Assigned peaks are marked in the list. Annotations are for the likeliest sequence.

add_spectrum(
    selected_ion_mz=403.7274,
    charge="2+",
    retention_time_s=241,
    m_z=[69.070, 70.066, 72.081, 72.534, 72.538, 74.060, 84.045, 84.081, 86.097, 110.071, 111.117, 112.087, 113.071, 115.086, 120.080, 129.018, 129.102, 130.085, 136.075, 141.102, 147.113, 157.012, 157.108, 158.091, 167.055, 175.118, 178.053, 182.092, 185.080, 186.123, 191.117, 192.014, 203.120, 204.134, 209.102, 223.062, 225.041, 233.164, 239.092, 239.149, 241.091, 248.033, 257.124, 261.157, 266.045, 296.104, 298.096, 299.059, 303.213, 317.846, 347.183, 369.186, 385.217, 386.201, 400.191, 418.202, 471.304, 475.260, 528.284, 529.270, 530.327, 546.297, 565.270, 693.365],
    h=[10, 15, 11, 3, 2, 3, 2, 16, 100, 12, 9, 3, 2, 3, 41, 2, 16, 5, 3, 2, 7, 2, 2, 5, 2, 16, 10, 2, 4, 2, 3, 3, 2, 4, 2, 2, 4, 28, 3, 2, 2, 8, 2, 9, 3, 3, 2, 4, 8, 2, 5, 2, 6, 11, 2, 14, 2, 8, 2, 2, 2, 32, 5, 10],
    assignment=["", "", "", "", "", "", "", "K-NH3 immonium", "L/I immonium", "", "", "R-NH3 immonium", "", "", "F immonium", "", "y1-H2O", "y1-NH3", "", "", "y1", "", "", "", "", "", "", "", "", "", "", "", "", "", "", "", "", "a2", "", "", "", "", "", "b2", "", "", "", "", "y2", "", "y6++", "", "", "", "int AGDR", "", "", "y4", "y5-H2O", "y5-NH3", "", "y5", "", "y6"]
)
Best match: IFAGDRK (confidence 98%)
Molecular formula: C36H59N11O10 | Calculated monoisotopic mass: 805.4446 Da | Error: -5.4 ppm | Cleavages seen: 5 of 6 | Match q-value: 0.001 | From protein: YhdP central domain-containing protein (NITMOv2_3250, A0A0K2GFA7) | Stretches of unproven order: G4-D5

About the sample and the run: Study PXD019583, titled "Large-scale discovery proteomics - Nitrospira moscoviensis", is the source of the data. The sample under study is from Nitrospira moscoviensis. Experimental condition: run type: fraction series; strain: M-1; genome: NZ_CP011801.1; material: cells; medium: NOB mineral salts medium with nitrite; setting: membrane bioreactor, steady state; extract: soluble protein fraction, high pH reversed-phase fractionated; fraction: high pH fraction 3. The proteins had been digested by trypsin. Run on Q Exactive.